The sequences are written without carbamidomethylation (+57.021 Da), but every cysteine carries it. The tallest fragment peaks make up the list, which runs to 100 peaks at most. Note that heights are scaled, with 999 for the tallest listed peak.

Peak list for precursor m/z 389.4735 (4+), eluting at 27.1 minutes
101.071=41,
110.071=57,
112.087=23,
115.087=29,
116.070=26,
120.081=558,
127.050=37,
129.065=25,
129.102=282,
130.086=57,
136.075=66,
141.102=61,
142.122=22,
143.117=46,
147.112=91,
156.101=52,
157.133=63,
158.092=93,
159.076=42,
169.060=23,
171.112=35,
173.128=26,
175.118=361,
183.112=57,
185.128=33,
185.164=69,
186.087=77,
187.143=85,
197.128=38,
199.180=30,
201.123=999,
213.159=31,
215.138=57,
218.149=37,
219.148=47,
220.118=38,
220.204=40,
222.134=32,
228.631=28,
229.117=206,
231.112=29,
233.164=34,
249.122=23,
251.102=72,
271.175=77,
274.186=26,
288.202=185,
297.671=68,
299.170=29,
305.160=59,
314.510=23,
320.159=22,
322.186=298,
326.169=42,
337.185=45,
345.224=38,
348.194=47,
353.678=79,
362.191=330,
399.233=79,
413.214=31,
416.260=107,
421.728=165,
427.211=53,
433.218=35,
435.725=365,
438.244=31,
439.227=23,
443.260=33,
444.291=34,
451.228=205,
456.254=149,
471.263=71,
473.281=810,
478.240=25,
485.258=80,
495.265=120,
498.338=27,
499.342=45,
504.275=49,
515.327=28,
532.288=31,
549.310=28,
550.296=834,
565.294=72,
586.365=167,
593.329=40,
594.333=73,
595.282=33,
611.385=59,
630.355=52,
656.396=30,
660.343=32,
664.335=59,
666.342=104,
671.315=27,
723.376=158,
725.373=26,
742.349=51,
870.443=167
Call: KAGTHVEFVLGQIR
Probability correct: 99%
PTMs: none; Formula: C70H115N21O19; Theoretical neutral mass: 1553.8678 Da; Matched intensity: 58%; Backbone bonds with an ion: 9 of 13; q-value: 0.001; Measured neutral mass: 1553.865 Da
Assigned peaks: Q immonium 101.071; H immonium 110.071; R-NH3 immonium 112.087; b3-H2O++ 120.081; int(AG) 129.065; int(LG-CO) 143.117; y1-NH3+ 158.092; int(GT) 159.076; int(LG) 171.112; y1+ 175.118; b2-NH3+ 183.112; int(VL-CO) 185.164; int(GQ) 186.087; int(VE-CO) 201.123; int(VL) 213.159; y4-NH3++ 228.631; int(VE) 229.117; y2-NH3+ 271.175; y2+ 288.202; b6++ 297.671; int(LGQ) 299.170; b7-NH3++ 353.678; b7++ 362.191; y3-NH3+ 399.233; y3+ 416.260; b8-NH3++ 427.211; b8++ 435.725; y4-NH3+ 456.254; y4+ 473.281; b5-NH3+ 478.240; b9++ 485.258; b5+ 495.265; y5+ 586.365; b6+ 594.333; b7+ 723.376; b8+ 870.443

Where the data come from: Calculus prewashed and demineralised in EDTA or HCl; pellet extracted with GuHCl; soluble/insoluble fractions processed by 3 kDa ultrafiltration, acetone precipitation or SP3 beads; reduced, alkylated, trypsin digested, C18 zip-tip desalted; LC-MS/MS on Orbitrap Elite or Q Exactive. Proteins were cut into peptides with trypsin.